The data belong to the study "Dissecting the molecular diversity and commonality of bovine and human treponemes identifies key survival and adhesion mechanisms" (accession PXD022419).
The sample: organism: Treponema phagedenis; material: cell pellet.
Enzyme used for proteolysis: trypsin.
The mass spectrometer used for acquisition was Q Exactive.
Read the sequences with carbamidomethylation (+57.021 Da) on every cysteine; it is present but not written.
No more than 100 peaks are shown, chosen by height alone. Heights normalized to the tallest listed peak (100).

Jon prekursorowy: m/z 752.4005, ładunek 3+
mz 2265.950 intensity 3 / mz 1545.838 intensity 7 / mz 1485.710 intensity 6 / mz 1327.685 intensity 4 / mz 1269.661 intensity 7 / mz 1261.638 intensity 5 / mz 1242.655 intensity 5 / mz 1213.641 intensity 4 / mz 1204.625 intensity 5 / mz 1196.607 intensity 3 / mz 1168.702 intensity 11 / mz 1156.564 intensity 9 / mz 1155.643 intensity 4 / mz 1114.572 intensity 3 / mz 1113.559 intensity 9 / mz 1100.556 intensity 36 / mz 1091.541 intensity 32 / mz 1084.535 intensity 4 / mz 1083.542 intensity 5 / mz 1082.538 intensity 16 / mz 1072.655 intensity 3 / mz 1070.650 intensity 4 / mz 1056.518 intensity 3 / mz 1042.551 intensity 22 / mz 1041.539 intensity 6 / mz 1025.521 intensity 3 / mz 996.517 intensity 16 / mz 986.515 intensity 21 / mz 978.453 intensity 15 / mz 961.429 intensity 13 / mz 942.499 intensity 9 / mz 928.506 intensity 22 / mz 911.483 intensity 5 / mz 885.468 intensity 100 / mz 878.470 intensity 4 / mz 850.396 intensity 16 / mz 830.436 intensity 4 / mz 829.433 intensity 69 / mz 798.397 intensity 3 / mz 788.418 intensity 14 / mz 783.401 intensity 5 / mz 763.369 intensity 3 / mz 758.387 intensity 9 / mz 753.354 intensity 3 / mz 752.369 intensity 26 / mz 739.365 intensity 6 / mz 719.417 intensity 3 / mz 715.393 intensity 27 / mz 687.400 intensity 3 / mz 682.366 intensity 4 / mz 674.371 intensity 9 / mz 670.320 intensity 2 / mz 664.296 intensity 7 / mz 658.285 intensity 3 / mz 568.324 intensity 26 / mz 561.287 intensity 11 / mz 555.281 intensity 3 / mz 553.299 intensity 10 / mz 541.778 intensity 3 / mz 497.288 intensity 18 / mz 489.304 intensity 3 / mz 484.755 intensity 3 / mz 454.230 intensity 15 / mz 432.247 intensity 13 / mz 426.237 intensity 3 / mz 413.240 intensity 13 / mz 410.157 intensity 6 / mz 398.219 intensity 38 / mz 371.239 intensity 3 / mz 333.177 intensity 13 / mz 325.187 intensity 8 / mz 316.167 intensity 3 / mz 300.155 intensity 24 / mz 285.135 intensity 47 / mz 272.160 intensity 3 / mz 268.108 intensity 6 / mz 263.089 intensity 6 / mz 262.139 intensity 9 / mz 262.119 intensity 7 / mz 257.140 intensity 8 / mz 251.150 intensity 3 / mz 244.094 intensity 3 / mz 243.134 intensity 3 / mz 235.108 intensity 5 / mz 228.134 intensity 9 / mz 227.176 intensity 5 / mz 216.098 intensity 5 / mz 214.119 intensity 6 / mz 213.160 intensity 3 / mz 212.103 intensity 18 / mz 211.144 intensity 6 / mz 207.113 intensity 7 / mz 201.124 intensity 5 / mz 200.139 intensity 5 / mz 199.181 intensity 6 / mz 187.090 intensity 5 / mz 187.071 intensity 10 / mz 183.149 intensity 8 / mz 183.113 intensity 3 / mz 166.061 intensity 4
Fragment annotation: 262.139 y2 +DK; 333.177 y3 +A; 432.247 y4 +V; 561.287 y5 +E; 674.371 y6 +L; 788.418 y7 +N; 885.468 y8 +P; 986.515 y9 +T; 1100.556 y10 +N; 1213.641 y11 +L; 1327.685 y12 +N; 285.135 b2 +FH; 398.219 b3 +L; 497.288 b4 +V; 568.324 b5 +A; 715.393 b6 +F; 829.433 b7 +N; 928.506 b8 +V; 1042.551 b9 +N; 484.755 y9-H2O++; 1082.538 y10-H2O; 541.778 y10-H2O++; 1196.607 y11-NH3; 911.483 b8-NH3; 1025.521 b9-NH3; 257.140 a2; 687.400 a6; 200.139 int. NL-CO; 212.103 int. PN; 213.160 int. LV; 214.119 int. NV; 216.098 int. NT; 228.134 int. NL; 243.134 int. LE; 251.150 int. HL; 262.119 int. FN; 325.187 int. PNL; 426.237 int. LNTP; 454.230 int. PNLE; 553.299 int. PNLEV; 830.436 b7 isotope; 1083.542 y10-H2O isotope
Proposed sequence: FHLVAFNVNLNTPNLEVADK (prob. 0.99)
Mods: none
Chemical formula: C103H159N27O30
Explained intensity: 61%
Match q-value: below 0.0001
Protein: glutamate formimidoyltransferase (ftcD, A0A0B7GVZ6)
Protein positions: 178-197
Measured neutral mass: 2254.180 Da
Looks chimeric with: DALLLQSVEQMEK [z=2] - 187.071 b2; 300.155 b3; 413.240 b4; 664.296 y5; 763.369 y6; 850.396 y7; 978.453 y8; 1091.541 y9; 1204.625 y10